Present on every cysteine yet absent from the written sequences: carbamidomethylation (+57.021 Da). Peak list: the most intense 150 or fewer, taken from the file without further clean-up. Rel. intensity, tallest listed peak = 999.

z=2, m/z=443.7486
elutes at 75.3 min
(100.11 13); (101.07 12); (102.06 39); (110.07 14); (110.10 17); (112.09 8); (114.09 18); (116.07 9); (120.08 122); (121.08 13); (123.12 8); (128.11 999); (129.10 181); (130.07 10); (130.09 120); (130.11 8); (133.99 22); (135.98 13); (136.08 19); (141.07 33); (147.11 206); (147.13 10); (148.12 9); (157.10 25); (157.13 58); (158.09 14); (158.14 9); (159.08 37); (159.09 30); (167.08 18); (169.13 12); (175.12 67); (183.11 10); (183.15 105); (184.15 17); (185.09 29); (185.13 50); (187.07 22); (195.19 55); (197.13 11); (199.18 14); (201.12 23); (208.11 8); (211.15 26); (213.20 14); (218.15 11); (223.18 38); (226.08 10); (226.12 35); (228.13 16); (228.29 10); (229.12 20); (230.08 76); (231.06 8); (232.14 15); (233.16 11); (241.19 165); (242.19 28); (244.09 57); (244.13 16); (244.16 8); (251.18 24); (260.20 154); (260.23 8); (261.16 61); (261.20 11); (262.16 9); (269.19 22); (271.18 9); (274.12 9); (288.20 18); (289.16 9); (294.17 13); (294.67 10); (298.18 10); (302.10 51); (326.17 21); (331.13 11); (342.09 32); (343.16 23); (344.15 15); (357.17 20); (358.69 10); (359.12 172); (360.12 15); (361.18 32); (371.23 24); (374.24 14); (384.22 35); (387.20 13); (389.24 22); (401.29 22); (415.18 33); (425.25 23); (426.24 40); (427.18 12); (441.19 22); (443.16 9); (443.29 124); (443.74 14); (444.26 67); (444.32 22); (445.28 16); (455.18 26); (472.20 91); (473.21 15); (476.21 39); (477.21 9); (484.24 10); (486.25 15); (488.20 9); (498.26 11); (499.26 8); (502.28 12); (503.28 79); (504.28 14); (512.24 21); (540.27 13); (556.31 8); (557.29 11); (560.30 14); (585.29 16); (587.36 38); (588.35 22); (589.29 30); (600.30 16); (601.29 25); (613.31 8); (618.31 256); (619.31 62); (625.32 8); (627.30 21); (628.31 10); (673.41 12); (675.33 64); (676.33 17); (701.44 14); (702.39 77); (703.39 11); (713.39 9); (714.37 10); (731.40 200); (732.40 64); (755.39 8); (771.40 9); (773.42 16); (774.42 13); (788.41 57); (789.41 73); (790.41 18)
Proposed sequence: (ac)-LLDNEIK
Certainty: 85%
PTMs: acetylation on the N-terminus | Monoisotopic mass: 885.4807 Da | Mass error: +2.1 ppm | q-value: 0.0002 | Neutral mass: 885.483 Da | Order taken from the database: none
Interpreted peaks:
a1+	128.11
y5+	618.31
y1+	147.11
y6+	731.40
y1-H2O+	129.10
DNE internal	359.12
a2+	241.19
y2+	260.20
y1-NH3+	130.09
LDNE internal	472.20
y4+	503.28
DN internal	230.08
y6+ iso1	732.40
y5+ iso1	619.31
NE internal	244.09
imm E	102.06
b3+	384.22
y5-NH3+	601.29
b2-H2O+	251.18
y3-H2O+	371.23
LDN internal	343.16
y3+	389.24
b2+	269.19
b5+	627.30
y5-H2O+	600.30
DNE internal iso1	360.12
y4-NH3+	486.25
LDNE internal iso1	473.21
y4+ iso1	504.28
b4+	498.26
y2+ iso1	261.20
NE-H2O internal	226.08
y6-NH3+	714.37
y6-H2O+	713.39
y1+ iso1	148.12
y1-H2O+ iso1	130.11
b4+ iso1	499.26

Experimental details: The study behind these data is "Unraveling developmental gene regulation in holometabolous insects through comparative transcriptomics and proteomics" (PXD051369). Sample: Bombyx mori. Experimental condition: material: whole animal; time: pupa, day 3 post-pupation; stage: pupa. Proteins were digested with trypsin. The instrument in this experiment was Orbitrap Exploris 480; ions were fragmented by HCD.